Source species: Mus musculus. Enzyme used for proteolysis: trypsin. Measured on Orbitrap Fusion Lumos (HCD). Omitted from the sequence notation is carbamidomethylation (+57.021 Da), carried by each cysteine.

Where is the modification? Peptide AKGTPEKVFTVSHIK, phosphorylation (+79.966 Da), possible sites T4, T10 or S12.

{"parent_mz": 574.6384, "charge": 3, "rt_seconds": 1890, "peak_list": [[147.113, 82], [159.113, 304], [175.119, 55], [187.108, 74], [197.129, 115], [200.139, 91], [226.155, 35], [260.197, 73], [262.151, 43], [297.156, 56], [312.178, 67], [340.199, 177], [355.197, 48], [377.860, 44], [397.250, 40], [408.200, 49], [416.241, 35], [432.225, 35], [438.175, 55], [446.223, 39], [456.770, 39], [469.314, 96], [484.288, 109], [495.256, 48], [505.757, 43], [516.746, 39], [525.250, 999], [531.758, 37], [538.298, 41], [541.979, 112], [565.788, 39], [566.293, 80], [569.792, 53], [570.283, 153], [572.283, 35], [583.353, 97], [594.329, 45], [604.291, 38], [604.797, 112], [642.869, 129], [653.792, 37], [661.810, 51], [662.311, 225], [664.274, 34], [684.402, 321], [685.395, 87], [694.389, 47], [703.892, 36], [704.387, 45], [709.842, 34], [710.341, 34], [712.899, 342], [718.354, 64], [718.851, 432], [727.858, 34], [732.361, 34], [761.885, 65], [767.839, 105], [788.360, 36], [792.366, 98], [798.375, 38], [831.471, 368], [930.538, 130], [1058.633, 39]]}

The peptide is AKGT(ph)PEKVFTVSHIK, with the modification on T4. T4 accounts for y6 at 684.402, y7 at 831.471 and y8 at 930.538, which T10 cannot do. The observation of b10²⁺ at 570.283, y6 at 684.402 and y7 at 831.471 is consistent with T4 and inconsistent with S12.

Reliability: 99%
Marked peaks:
ion	m/z
y1	147.113
internal VS-CO	159.113
internal VS	187.108
b2	200.139
y2	260.197
b4-H3PO4	340.199
internal PEK	355.197
y3	397.250
y7²⁺	416.241
b4	438.175
b8²⁺	446.223
y8-H2O²⁺	456.770
y4	484.288
prec-H3PO4³⁺	541.979
b6-H3PO4	566.293
b10²⁺	570.283
y5	583.353
y11²⁺	642.869
b6	664.274
y6	684.402
b7-H3PO4	694.389
y13-H3PO4²⁺	712.899
y13²⁺	761.885
b7	792.366
y7	831.471
y8	930.538
y9	1058.633